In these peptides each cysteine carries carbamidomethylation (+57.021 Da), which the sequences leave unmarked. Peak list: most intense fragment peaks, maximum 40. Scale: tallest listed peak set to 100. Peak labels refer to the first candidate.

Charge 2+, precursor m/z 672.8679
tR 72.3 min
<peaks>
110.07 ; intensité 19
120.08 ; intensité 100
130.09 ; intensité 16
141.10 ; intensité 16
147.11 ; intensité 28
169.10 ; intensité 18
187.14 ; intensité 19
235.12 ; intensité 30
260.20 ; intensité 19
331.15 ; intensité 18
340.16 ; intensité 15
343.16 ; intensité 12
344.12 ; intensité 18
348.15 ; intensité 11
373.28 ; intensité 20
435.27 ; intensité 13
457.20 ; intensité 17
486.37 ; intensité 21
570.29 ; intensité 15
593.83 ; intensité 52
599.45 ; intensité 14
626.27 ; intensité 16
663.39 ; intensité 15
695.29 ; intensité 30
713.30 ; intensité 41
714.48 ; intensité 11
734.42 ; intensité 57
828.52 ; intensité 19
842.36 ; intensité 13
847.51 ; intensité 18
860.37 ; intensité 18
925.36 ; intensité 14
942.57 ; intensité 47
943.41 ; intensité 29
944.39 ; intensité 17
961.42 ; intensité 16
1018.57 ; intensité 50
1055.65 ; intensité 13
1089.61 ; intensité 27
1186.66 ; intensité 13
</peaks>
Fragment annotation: 120.08 (immonium F) | 340.16 (internal-PAGN) | 435.27 (y3) | 593.83 (y11 2+) | 663.39 (y5) | 734.42 (y6) | 847.51 (y7) | 1018.57 (y9) | 1089.61 (y10) | 1186.66 (y11)
Matches:
1. GTPAGNIALDLFR (prob. 99%)
Molecular formula: C60H97N17O18; Calculated monoisotopic mass: 1343.7197 Da; Precursor error: +1.1 ppm; Explained intensity: 38%; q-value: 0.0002; From protein: Transthyretin (ttr, B8JLL8); Position in protein: 44-56; Observed mass: 1343.721 Da; Residues the ladder does not order: G1-T2, G5-N6, L9-D10, L11-R13
Probably co-isolated: HPNYNSFTINNDILLIK, 3+, precursor 672.69. Ions: 147.11 (y1) | 235.12 (b2) | 260.20 (y2) | 373.28 (y3) | 486.37 (y4) | 599.45 (y5) | 626.27 (b5) | 713.30 (b6) | 714.48 (y6) | 828.52 (y7) | 860.37 (b7) | 942.57 (y8) | 961.42 (b8) | 1055.65 (y9)

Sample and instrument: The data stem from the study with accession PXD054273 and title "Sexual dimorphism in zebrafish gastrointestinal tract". The sample was taken from Danio rerio. The sample: material: gastrointestinal tract. The proteins had been digested by trypsin. Acquisition details: instrument Q Exactive HF, fragmentation HCD.